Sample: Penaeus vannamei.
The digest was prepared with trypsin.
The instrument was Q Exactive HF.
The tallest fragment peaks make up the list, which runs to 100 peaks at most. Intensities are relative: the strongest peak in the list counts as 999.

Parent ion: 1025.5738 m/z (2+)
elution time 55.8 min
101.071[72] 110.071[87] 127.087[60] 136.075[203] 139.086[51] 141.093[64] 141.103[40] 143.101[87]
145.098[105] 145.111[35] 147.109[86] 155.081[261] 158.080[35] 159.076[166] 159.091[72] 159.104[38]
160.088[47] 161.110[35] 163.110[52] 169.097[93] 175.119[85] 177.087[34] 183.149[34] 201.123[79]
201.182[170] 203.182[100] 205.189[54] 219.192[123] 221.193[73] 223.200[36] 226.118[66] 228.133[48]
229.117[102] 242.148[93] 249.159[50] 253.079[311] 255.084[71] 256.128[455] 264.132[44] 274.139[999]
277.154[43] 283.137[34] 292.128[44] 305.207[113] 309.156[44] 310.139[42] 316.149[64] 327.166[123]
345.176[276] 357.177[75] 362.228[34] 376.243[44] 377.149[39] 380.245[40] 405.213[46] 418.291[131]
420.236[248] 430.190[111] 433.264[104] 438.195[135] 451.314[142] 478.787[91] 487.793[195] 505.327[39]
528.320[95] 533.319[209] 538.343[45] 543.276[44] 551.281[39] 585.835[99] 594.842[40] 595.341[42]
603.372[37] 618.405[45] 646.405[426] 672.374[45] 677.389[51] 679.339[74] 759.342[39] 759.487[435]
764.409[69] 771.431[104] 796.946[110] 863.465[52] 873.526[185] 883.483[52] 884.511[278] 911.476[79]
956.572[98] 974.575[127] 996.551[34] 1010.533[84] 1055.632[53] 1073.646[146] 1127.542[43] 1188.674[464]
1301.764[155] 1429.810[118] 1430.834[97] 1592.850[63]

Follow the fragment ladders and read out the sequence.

The neutral mass is 2049.133 Da for the 2+ precursor at m/z 1025.5738.

With water plus a proton (19.018) as the starting point, the y ladder from the C-terminus reads:
y2 177.087: +158.069 = possibly A + S, or G + T (order not shown)
y3 274.139: +97.052 = P
y4 345.176: +71.037 = A
From the last y ion to the whole peptide (MH+): 1704.96 = a gap that this step does not resolve

b ladder as read from the N-terminus, with a proton (1.007) as the base:
b1 420.236: +419.229 = D with the terminal +304.21
b2 533.319: +113.083 = L/I
b3 646.405: +113.086 = L/I
b4 759.487: +113.082 = L/I
b5 873.526: +114.039 = N
b6 974.575: +101.049 = T
b7 1073.646: +99.071 = V
b8 1188.674: +115.028 = D
b9 1301.764: +113.090 = L/I
b10 1429.810: +128.046 = Q

b 1429.810 plus y 345.176 differs from the neutral mass plus two protons by 276.16 = possibly L/I + Y (order not shown)

The steps fix [+304.2054]-DLLLNTVDLQ(276.16 Da)AP(158.069 Da), where a mass stands for residues that they leave open. L is written for L/I.

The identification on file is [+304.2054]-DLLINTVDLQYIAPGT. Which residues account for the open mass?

YI weighs 276.147, for the gap of 276.16.
GT weighs 158.069, for the gap of 158.069.
Calculated mass 2049.130 Da; observed 2049.133 Da.

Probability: 99%
Assignments:
274.14,y3
1188.67,b8
256.13,y3-H2O
759.49,b4
646.41,b3
345.18,y4
155.08,int(PG)
420.24,b1
533.32,b2
136.08,Imm-Y
873.53,b5
159.08,y2-H2O
1301.76,b9
1073.65,b7
974.58,b6
327.17,y4-H2O
1429.81,b10
430.19,int(NTVD)
229.12,int(DL)
956.57,b6-H2O
169.10,int(AP)
242.15,int(LQ)
201.12,int(TV)
357.18,int(DLQ)
101.07,Imm-Q
226.12,int(APG)
316.15,int(TVD)
127.09,int(PG-CO)
1055.63,b7-H2O
249.16,int(YI-CO)
228.13,int(IN)
405.21,int(LQY)
618.41,a3
264.13,int(QY-CO)
292.13,int(QY)
277.15,int(YI)
141.10,int(AP-CO)
505.33,a2
177.09,y2